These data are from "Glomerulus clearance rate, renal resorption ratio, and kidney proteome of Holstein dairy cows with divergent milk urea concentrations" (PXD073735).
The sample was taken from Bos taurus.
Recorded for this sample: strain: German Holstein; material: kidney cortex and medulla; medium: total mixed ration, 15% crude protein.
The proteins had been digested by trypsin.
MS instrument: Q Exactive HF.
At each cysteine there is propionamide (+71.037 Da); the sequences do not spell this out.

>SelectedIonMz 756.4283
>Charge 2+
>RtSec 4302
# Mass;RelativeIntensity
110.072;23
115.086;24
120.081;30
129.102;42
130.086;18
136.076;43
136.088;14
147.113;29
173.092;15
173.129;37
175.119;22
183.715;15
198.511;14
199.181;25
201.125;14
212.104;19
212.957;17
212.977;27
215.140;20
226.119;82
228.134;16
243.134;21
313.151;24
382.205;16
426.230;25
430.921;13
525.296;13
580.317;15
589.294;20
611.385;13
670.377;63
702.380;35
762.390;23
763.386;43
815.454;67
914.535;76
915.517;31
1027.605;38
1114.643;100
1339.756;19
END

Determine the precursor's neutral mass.
(m/z − 1.00728) × 2 = 1510.842 Da.

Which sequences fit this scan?
ATPQSLVILDELGR
Est. probability: 99%

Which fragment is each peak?
1114.643 y10; 914.535 y8; 815.454 y7; 670.377 y12++; 1027.605 y9; 702.380 y6; 313.151 int PQS; 175.119 y1; 589.294 y5; 1339.756 y12; 173.092 b2; 580.317 b6-H2O

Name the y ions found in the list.
y1, y5, y6, y7, y8, y9, y10 and y12.

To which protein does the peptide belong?
MutS homolog 3 (MSH3, A0A3Q1NHH2), residues 952 to 965.

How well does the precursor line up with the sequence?
Calc. m/z 756.4250, error +4.3 ppm.

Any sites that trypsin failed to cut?
None.